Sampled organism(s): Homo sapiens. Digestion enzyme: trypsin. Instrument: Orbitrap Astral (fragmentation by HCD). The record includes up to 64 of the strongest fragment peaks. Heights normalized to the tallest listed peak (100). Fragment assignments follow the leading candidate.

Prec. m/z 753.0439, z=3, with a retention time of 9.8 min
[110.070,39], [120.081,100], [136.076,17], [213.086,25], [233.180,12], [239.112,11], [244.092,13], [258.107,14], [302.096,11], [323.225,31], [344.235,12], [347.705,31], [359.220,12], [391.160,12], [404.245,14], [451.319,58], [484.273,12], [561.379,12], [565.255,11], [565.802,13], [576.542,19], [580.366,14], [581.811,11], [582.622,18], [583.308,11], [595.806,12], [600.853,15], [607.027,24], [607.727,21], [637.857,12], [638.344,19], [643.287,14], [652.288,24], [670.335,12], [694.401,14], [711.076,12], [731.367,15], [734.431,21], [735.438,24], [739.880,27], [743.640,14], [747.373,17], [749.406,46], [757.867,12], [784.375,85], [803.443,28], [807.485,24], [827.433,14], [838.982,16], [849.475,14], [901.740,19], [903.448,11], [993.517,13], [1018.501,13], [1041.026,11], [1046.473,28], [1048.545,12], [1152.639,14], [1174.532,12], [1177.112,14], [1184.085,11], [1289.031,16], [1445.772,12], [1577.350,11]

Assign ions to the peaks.
451.32 y1 +K[TMTpro]
580.37 y2 +E
694.40 y3 +N
347.71 y3++
807.49 y4 +L
404.25 y4++
583.31 b2 +[TMTpro]-DY
670.34 b3 +S
784.38 b4 +N
1046.47 b6 +FD
1174.53 b7 +Q
747.37 prec-NH3+++
391.16 internal FDQ
120.08 Imm-F
136.08 Imm-Y

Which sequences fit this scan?
* [TMTpro]-DYSNFDQEFLNEK[TMTpro] | secure

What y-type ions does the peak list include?
y1, y2, y3 and y4.

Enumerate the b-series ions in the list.
b2, b3, b4, b6 and b7.

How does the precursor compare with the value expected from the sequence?
By calculation the m/z is 753.0471, which means an error of -4.3 ppm.

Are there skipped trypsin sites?
No, none.